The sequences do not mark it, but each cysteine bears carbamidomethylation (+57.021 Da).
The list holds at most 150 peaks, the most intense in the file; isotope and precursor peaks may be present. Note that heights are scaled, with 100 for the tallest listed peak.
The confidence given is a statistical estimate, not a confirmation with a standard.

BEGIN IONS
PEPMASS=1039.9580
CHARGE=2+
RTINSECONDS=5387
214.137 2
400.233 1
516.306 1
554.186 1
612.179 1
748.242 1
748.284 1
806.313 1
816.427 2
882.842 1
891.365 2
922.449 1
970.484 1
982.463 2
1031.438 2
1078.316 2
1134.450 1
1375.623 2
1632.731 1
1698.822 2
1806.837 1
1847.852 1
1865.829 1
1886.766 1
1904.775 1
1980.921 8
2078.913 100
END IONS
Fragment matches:
516.306	y_4
816.427	y_7 +NGE
1698.822	y_15
891.365	b_8
1134.450	b_10 +EN
1904.775	b_17
922.449	b_9-98
1806.837	b_17-98
1886.766	b_17-18
1031.438	parent-17^2
2078.913	parent
Ranked matches:
1. RGS(ph)PVQGEENENGEVLER | 90%
Elemental formula: C80H132N27O36P; Calculated mass: 2077.9066 Da; Matched intensity: 82%; Measured neutral mass: 2077.901 Da; Residues the ladder does not order: R1-S3, P4-E8, E9-N10, N12-E14, V15-E17

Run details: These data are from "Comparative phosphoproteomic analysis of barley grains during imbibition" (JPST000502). Sample conditions: organism: Hordeum vulgare; strain: Golden Promise; material: embryo; extract: phosphopeptide enrichment (HAMMOC, titania). Enzyme: trypsin. The instrument used was TripleTOF 5600.